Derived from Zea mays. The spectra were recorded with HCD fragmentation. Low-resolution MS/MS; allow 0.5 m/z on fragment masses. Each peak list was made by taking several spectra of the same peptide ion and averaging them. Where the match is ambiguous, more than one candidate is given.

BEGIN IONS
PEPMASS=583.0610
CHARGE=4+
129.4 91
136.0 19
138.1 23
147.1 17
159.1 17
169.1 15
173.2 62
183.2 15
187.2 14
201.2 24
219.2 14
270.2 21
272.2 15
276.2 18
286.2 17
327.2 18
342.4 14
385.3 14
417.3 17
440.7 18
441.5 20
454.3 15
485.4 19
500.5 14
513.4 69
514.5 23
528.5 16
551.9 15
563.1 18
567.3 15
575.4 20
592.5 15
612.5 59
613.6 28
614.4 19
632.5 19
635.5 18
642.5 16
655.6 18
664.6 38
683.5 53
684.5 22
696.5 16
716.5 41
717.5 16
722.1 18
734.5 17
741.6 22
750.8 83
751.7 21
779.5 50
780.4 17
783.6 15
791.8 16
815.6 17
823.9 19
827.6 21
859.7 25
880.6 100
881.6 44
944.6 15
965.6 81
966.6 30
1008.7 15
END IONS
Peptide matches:
1) KVDGLVAM[Oxidation]GDTAFKPSLEHAVK, probability 99%
PTMs: oxidation on M8
Molecular formula: C103H169N27O32S
Matched intensity: 46%
Bonds covered: 13 of 21
Peak labels:
* 147.1 = y1
* 342.4 = b7^2
* 454.3 = y4
* 513.4 = b5
* 514.5 = b5+i
* 612.5 = b6
* 613.6 = b6+i
* 664.6 = y12^2
* 683.5 = b7
* 684.5 = b7+i
* 696.5 = y6
* 716.5 = b14-H2O^2
* 722.1 = y13^2
* 750.8 = y14^2
* 783.6 = y7
* 823.9 = y15^2
* 859.7 = y16^2
* 880.6 = y8
* 881.6 = y8+i
* 965.6 = y18^2
* 1008.7 = y9